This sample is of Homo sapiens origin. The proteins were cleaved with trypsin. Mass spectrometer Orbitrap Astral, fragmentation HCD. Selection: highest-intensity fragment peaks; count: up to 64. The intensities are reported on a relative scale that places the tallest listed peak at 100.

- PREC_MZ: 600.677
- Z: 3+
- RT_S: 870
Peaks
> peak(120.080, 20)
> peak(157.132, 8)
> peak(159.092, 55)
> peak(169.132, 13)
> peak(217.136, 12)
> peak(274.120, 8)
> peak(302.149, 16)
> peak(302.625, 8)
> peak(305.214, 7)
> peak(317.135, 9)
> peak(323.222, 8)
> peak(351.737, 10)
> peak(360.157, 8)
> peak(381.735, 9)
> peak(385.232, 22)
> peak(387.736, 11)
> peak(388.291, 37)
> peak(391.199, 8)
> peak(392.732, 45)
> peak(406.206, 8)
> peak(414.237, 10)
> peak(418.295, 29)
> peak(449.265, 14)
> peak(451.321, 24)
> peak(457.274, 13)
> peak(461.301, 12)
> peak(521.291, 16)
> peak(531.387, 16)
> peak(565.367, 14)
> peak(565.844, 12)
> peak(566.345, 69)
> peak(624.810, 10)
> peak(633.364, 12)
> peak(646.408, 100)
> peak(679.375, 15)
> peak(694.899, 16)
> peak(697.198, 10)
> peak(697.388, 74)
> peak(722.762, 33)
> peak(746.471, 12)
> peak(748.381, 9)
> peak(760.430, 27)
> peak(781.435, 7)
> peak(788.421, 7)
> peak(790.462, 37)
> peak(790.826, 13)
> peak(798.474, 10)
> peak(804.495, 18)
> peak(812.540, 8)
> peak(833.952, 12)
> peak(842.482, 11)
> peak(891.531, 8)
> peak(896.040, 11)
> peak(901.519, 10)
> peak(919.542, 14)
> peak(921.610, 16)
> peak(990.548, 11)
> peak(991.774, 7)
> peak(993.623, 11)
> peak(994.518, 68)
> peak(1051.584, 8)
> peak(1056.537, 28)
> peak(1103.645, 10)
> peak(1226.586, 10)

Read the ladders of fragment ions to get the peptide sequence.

The precursor at m/z 600.677, charge 3+, has a neutral mass of 1799.009 Da.

y series, read from the C-terminus, starting from water plus a proton (19.018):
y1 451.321: +432.303 = K(+304.21)
y2 566.345: +115.024 = D
y3 697.388: +131.043 = M
Final y -> MH+: 1102.63 = a gap, not read here

b-ion series, N-terminus onward, starting at 1.007 (a proton):
b1 418.295: +417.288 = L/I with the terminal +304.21
b2 531.387: +113.092 = L/I
b3 646.408: +115.021 = D
b? 990.548: +344.140 = a gap, not read here
b? 1103.645: +113.097 = L/I
Taking water and the last b ion from MH+ leaves 678.36 = a gap, not read here

Reading, N- to C-terminus: (tmtpro)-LLD[gap 344.140]LMDK(tmtpro) (unresolved stretches are given as masses). L = Leu or Ile.

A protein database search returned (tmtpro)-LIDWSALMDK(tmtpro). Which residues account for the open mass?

The gap of 344.140 is WSA, calculated 344.148.
The whole peptide comes to 1799.015 Da, against 1799.009 measured.

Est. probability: 99%
Peaks accounted for:
159.092 imm. W
305.214 tag ion
360.157 internal-LMD
418.295 b1
451.321 y1
531.387 b2
566.345 y2
646.408 b3
679.375 y3-H2O
697.388 y3
901.519 b5-H2O
990.548 b6
1103.645 b7